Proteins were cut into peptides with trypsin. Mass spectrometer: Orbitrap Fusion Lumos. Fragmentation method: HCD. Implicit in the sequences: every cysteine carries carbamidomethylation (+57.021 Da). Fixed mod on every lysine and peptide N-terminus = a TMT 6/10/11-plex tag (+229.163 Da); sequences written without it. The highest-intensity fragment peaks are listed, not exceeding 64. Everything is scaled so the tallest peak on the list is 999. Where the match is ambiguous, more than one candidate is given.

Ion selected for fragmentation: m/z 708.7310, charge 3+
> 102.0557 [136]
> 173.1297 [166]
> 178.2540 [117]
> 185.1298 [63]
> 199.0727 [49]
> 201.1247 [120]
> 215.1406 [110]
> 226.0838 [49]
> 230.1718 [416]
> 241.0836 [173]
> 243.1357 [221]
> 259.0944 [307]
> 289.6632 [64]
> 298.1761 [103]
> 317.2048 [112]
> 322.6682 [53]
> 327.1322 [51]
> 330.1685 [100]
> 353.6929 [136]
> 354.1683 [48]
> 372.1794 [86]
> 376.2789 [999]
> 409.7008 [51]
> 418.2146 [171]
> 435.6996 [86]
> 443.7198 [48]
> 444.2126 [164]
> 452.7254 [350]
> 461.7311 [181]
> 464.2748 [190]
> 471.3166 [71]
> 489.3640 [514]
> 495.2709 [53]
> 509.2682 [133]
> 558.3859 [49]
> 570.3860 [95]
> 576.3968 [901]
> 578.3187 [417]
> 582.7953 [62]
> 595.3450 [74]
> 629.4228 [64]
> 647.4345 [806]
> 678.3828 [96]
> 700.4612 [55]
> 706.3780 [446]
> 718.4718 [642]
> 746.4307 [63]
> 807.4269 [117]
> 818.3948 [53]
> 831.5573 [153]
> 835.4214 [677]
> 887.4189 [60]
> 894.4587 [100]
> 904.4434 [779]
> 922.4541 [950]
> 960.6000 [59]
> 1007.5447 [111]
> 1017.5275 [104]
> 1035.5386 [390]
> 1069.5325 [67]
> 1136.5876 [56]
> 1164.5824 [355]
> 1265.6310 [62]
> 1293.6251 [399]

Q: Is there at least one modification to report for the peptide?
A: No reportable modification.

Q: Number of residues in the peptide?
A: It contains 15 residues.

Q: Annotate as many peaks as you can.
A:
ion	m/z
y1	376.2789
y2	489.3640
y3	576.3968
y4	647.4345
y5	718.4718
y6	831.5573
y7	960.6000
b1	317.2048
b2	464.2748
b3	578.3187
b4	706.3780
b5	835.4214
b6	922.4541
b7	1035.5386
b8	1164.5824
b9	1293.6251
y3-18	558.3859
y4-18	629.4228
y5-18	700.4612
b5-17	818.3948
b6-18	904.4434
b7-18	1017.5275
a4	678.3828
a5	807.4269
a6	894.4587
a7	1007.5447
a8	1136.5876
a9	1265.6310
internal SL-28	173.1297
internal LA	185.1298
internal SL	201.1247
internal LE-28	215.1406
internal EE-18	241.0836
internal LE	243.1357
internal EE	259.0944
internal ESL	330.1685
internal LEE-18	354.1683
internal LEE	372.1794
imm. E	102.0557
tag ion	230.1718

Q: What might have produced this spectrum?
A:
1) SFNQESLEELAASLK: almost certain